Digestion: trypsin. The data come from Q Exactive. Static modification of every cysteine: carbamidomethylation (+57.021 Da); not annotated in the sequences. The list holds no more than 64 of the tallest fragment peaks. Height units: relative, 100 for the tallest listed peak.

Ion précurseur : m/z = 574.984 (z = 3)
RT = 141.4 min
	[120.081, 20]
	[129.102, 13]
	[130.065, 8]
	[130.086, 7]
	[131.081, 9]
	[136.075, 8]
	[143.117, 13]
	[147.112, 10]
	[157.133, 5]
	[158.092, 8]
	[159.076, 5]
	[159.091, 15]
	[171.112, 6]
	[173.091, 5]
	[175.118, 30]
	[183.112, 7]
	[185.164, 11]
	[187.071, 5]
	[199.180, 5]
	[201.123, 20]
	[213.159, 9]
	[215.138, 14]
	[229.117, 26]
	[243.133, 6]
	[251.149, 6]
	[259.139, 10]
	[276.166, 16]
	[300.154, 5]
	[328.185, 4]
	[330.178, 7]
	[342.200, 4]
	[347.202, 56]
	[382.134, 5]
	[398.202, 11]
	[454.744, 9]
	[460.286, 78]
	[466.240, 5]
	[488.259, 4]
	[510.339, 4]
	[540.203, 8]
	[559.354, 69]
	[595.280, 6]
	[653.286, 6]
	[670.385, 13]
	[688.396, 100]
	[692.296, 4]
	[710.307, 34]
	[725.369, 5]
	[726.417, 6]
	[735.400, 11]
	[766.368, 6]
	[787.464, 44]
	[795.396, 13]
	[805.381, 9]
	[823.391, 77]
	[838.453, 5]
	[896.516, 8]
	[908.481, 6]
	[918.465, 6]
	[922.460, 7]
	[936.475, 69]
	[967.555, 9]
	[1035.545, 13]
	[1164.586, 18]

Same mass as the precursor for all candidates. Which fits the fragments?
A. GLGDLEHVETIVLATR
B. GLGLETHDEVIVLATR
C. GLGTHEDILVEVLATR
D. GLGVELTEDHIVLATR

C, that is, GLGTHEDILVEVLATR.

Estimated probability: 99%
Ion assignments: int. GT-CO (131.081), a2 (143.117), y1-NH3 (158.092), int. GT (159.076), b2 (171.112), int. AT (173.091), y1 (175.118), int. LV-CO (185.164), int. DI-CO (201.123), int. LV (213.159), int. DI (229.117), y2-NH3 (259.139), y2 (276.166), int. VEV (328.185), y3-NH3 (330.178), int. DIL (342.200), y3 (347.202), int. HED (382.134), y4 (460.286), b5 (466.240), y5 (559.354), b6 (595.280), y6-H2O (670.385), y6 (688.396), b7-H2O (692.296), b7 (710.307), y7 (787.464), a8 (795.396), b8-H2O (805.381), b8 (823.391), a9 (908.481), b9-H2O (918.465), b9 (936.475), b10 (1035.545), b11 (1164.586)